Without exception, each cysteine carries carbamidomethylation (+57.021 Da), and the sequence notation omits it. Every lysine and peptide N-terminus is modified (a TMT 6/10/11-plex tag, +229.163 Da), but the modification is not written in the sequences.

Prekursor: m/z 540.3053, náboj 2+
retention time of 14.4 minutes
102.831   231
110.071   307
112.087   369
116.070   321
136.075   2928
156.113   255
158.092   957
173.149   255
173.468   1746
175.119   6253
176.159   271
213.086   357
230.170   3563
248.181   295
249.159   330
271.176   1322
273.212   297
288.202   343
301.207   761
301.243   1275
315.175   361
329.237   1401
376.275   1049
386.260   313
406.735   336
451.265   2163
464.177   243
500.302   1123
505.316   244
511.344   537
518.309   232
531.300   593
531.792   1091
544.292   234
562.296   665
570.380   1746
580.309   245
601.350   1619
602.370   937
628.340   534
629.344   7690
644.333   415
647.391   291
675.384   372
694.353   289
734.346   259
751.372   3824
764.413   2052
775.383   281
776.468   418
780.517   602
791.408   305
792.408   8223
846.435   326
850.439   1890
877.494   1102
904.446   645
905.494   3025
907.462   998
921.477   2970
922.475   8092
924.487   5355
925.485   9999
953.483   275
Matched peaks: 175.119: y1 +R; 288.202: y2 +I; 451.265: y3 +Y; 580.309: y4 +E; 694.353: y5 +N; 751.372: y6 +G; 329.237: b1 +V; 386.260: b2 +G; 500.302: b3 +N; 629.344: b4 +E; 792.408: b5 +Y; 905.494: b6 +I; 158.092: y1-NH3; 271.176: y2-NH3; 562.296: y4-H2O; 734.346: y6-NH3; 775.383: b5-NH3; 301.243: a1; 601.350: a4; 764.413: a5; 877.494: a6; 531.300: precursor-H2O(2+); 531.792: precursor-NH3(2+); 464.177: int GNEY; 112.087: imm. R-NH3; 136.075: imm. Y; 230.170: tag ion
What it could be:
  VGNEYIR [0.99]
Mods: only the fixed ones | Formula: C45[13C]4H79N12[15N]O14 | Calculated mass: 1078.5974 Da | Cleavages seen: 6 of 6 | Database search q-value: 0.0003 | Species: Chaetomium thermophilum | Neutral mass: 1078.596 Da

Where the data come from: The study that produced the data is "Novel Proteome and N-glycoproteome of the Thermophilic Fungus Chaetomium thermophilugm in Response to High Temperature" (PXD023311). Taxonomy: Thermochaetoides thermophila. Sample details: strain: CGMCC 3.17990; material: mycelium; medium: CCM medium; time: 3 days growth; temperature: 30, 50 and 55 °C mixed in one TMT set; fraction: 1. The enzyme used for digestion was trypsin. The instrument was Q Exactive Plus, and the fragmentation method was HCD.